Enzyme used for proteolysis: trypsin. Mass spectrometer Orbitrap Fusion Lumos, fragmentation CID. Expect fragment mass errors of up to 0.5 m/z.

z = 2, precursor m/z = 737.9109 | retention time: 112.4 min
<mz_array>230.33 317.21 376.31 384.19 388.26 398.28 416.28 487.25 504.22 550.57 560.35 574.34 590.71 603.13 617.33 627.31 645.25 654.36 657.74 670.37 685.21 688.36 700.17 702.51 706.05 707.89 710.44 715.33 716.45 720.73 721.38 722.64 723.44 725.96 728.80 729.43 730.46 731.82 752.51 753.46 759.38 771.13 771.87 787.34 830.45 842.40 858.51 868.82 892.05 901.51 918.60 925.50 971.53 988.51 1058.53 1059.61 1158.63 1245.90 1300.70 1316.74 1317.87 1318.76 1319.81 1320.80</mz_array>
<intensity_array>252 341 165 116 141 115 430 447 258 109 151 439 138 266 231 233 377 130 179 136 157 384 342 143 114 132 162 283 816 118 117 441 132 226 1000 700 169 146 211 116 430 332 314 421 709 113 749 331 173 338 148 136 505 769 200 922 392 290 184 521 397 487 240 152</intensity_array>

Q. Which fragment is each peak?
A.
ion	m/z
y4	504.22
y5 +L	617.33
y6 +A	688.36
y7 +A	759.38
y8 +A	830.45
y9 +A	901.51
y10 +S	988.51
y11 +A	1059.61
y12 +V	1158.63
b1 +(+229.16)-S	317.21
b2 +V	416.28
b3 +A	487.25
b4 +S	574.34
b5 +A	645.25
b6 +A	716.45
b7 +A	787.34
b8 +A	858.51
b9 +L	971.53
b10 +S	1058.53
b12 +QN	1300.70
y6-H2O	670.37
b2-H2O	398.28
b5-H2O	627.31
a2	388.26
parent-H2O(2+)	728.80

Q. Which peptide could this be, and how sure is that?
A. (+229.16)-SVASAAAALSQNR
Estimated confidence: confident, 99%

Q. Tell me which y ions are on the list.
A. y4, y5, y6, y7, y8, y9, y10, y11 and y12.